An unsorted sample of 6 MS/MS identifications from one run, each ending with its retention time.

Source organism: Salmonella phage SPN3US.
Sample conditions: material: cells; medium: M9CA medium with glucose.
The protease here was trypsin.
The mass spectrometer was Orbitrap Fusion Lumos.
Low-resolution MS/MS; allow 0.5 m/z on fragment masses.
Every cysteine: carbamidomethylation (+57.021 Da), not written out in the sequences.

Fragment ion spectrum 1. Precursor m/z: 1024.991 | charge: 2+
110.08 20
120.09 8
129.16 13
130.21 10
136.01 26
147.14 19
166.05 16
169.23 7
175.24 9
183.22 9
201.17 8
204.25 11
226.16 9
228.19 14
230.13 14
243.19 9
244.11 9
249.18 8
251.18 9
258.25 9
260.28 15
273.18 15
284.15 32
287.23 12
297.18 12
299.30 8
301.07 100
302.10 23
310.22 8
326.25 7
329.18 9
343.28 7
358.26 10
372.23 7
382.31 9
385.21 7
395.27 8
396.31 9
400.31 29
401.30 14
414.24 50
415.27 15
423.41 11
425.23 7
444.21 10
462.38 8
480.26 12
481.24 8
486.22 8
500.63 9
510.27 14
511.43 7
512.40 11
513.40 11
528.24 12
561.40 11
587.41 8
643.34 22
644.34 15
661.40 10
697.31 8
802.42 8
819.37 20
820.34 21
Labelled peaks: y1 (147.14) | y2 (260.28) | y3 (423.41) | y6 (820.34) | b2 (301.07) | b3 (414.24) | b4 (528.24) | b5 (643.34) | y1-H2O (129.16) | y2-NH3 (243.19) | y6-H2O (802.42) | a2 (273.18) | y4 or b4-H2O (510.27) | Imm-H (110.08) | Imm-F (120.09) | b3 13C (415.27)
Best hit: YHLNDPIM[Oxidation]TQYFSYLK - 99%
tR = 82.9 min

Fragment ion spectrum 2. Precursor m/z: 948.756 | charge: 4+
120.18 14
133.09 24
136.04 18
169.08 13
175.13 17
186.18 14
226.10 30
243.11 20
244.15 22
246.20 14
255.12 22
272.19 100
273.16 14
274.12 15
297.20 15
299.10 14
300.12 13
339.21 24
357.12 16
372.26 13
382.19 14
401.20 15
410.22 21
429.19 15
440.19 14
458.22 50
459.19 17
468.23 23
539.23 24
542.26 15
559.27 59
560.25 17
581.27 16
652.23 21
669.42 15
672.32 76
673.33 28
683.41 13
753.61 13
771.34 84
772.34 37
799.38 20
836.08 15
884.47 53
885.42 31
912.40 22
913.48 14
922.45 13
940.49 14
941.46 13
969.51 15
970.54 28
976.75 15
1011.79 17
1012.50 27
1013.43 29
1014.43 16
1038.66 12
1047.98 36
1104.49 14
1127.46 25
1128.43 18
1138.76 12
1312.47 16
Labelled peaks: y1 (175.13) | y2 (272.19) | y3 (401.20) | y4 (458.22) | y5 (559.27) | y6 (672.32) | y7 (771.34) | y8 (884.47) | y9 (1013.43) | y10 (1127.46) | b2 (169.08) | b3 (226.10) | b4 (297.20) | b5 (410.22) | b6 (539.23) | b7 (652.23) | b8 (799.38) | b9 (912.40) | b10 (969.51) | b17++ (836.08) | b20++ (976.75) | b21++ (1012.50) | b22++ (1047.98) | y2-NH3 (255.12) | y4-H2O (440.19) | b22-H2O++ (1038.66) | a5 (382.19) | y5-NH3 or b11++ (542.26) | y4 13C (459.19) | y5 13C (560.25) | y6 13C (673.33) | y7 13C (772.34) | y8 13C (885.42) | b9 13C (913.48) | y9 13C (1014.43) | y10 13C (1128.43)
Best hit: APGALELFLGNAGTAMRPLAAALCLGQNEIVLTGEPR - 99%
tR = 128.2 min

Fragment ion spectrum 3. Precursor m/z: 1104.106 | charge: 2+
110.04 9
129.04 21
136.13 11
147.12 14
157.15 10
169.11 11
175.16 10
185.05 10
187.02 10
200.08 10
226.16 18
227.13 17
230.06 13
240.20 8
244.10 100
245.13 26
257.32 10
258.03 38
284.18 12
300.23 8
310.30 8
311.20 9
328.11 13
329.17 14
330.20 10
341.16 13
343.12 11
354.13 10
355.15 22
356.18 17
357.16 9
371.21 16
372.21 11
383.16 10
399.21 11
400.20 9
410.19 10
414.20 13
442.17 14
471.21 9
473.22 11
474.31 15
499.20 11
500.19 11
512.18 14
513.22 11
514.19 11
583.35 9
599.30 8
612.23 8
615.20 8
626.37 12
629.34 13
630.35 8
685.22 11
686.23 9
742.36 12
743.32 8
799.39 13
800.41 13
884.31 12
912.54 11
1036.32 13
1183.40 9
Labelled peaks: y1 (147.12) | y2 (244.10) | y3 (372.21) | y4 (473.22) | y6 (629.34) | y7 (742.36) | y8 (799.39) | y9 (912.54) | b2 (187.02) | b3 (258.03) | b4 (371.21) | b5 (442.17) | b6 (499.20) | b7 (685.22) | y1-H2O (129.04) | y2-H2O (226.16) | y3-NH3 (355.15) | a3 (230.06) | a4 (343.12) | a5 (414.20) | a6 (471.21) | y3-H2O or b4-NH3 (354.13) | Imm-H (110.04)
Best hit: ADALAGWVNHFLLGLGVTQPK - 99%
tR = 117.3 min

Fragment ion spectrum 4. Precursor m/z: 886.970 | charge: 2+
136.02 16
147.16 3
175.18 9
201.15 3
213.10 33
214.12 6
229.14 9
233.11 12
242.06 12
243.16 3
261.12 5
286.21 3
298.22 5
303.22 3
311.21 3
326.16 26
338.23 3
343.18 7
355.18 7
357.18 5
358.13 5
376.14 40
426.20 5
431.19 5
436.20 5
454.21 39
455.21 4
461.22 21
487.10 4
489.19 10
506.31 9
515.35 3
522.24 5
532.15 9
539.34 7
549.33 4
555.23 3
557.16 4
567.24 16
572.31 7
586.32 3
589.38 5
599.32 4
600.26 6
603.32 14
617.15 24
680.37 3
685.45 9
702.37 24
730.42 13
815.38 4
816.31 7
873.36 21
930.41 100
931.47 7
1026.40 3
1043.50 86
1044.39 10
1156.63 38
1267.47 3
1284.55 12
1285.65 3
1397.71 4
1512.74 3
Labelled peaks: y1 (175.18) | y3 (303.22) | y5 (431.19) | y6 (532.15) | y7 (603.32) | y8 (702.37) | y9 (816.31) | y10 (873.36) | y11 (930.41) | y12 (1043.50) | y12++ (522.24) | y13 (1156.63) | y14 (1284.55) | y15 (1397.71) | y16 (1512.74) | b2 (261.12) | b3 (376.14) | b4 (489.19) | b5 (617.15) | b6 (730.42) | y2-NH3 (229.14) | y3-NH3 (286.21) | y4-NH3 (357.18) | y6-NH3 (515.35) | y7-NH3 (586.32) | y12-NH3 (1026.40) | b5-H2O (599.32) | b5-NH3 (600.26) | a2 (233.11) | a4 (461.22) | a5 (589.38) | a7 (815.38) | y11 13C (931.47) | y12 13C (1044.39) | y14 13C (1285.65)
Best hit: YPDLQIIGGNVATGAGAR - 99%
tR = 69.2 min

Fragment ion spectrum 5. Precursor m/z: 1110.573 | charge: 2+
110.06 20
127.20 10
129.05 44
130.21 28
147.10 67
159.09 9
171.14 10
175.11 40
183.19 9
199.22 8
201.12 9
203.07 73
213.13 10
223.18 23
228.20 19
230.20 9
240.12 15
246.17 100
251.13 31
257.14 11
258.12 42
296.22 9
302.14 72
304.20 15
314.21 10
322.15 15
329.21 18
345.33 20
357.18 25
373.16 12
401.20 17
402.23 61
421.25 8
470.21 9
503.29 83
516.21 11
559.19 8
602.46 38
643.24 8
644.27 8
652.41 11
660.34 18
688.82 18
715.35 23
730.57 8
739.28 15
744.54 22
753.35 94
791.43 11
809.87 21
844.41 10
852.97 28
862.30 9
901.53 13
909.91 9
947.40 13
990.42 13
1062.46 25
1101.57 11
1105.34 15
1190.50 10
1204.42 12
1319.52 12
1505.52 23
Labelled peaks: y1 (147.10) | y2 (246.17) | y3 (345.33) | y4 (402.23) | y5 (503.29) | y6 (602.46) | y8 (844.41) | y9 (901.53) | y15++ (852.97) | b2 (203.07) | b3 (302.14) | b4 (401.20) | b5 (516.21) | b6 (644.27) | b7 (791.43) | b8 (947.40) | b9 (1062.46) | b10 (1190.50) | b11 (1319.52) | b11++ (660.34) | b12++ (688.82) | b13 (1505.52) | b13++ (753.35) | b14++ (809.87) | y1-H2O (129.05) | y2-H2O (228.20) | a2 (175.11) | a4 (373.16) | y7 or y13++ (715.35) | parent-H2O++ (1101.57)
Best hit: AMVVDQFRDQEGEIVTGVVK - 99%
tR = 73.7 min

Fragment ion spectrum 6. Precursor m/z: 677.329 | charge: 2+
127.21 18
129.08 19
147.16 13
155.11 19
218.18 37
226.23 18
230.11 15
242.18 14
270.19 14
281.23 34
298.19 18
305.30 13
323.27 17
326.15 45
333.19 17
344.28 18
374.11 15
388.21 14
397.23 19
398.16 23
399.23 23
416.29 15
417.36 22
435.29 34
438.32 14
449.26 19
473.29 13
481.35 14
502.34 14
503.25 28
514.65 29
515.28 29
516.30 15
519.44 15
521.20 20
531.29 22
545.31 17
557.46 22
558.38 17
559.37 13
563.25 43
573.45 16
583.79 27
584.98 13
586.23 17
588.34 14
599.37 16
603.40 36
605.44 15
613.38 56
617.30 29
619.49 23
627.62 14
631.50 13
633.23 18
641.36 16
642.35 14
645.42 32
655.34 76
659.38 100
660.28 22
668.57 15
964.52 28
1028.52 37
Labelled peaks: y1 (147.16) | y2 (218.18) | y3 (333.19) | y6 (655.34) | y9 (1028.52) | b2 (155.11) | b4 (326.15) | y1-H2O (129.08) | a2 (127.21) | a4 (298.19) | parent-H2O++ (668.57)
Best hit: GPGNPM[Oxidation]EPPKDAK - 99%
tR = 32.4 min